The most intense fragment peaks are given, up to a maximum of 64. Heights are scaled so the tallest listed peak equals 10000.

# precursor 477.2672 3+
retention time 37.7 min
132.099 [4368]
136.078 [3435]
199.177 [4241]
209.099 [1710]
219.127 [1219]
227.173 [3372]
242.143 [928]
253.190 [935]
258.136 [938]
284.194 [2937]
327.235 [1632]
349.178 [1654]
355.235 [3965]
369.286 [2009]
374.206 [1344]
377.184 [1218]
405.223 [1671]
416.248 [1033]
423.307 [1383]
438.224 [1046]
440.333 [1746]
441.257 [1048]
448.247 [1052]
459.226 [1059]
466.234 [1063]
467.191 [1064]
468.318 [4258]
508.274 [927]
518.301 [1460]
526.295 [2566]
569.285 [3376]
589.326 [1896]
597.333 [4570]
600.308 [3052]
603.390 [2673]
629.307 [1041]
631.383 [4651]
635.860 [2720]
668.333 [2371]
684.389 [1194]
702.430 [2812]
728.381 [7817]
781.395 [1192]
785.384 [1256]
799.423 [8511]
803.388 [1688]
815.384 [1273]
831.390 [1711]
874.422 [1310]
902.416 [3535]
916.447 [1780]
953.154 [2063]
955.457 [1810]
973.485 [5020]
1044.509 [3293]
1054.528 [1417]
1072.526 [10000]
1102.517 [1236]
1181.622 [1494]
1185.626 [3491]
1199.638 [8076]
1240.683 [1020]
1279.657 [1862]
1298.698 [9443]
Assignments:
132.099  y1+ +I
526.295  y5+
597.333  y6+ +A
728.381  y7+ +M
799.423  y8+ +A
227.173  b2+ +IL
284.194  b3+ +G
468.318  b5+ +LA
631.383  b6+ +Y
702.430  b7+ +A
1199.638  b12+
600.308  b12++
1298.698  b13+ +V
508.274  y5-H2O+
781.395  y8-H2O+
1185.626  y12-H2O+
684.389  b7-H2O+
1181.622  b12-H2O+
199.177  a2+
603.390  a6+
209.099  int. AH
355.235  int. LGLA
136.078  immonium Y
Hits:
1. ILGLAYAMAHTGVI [0.99]
Modifications: none; Molecular formula: C66H108N16O17S; Precursor error: -0.1 ppm; Bond coverage: 9 of 13; From protein: Sodium-coupled neutral amino acid transporter 5 (SLC38A5, Q8WUX1); Residues: 66-79; Observed mass: 1428.780 Da; Order taken from the database: L4-A5, H10-G12

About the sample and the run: Sample organism: Homo sapiens. Sample conditions: run type: fraction series; strain: IHW09013; material: HLA-homozygous B lymphoblastoid cells; medium: RPMI with 15% fetal bovine serum and sodium pyruvate; extract: HLA-DQ-bound peptides (SPVL3 antibody affinity eluate); fraction: RP-HPLC fraction 26. The peptides under study were measured in the absence of a protease digestion step. Instrument = TripleTOF 5600.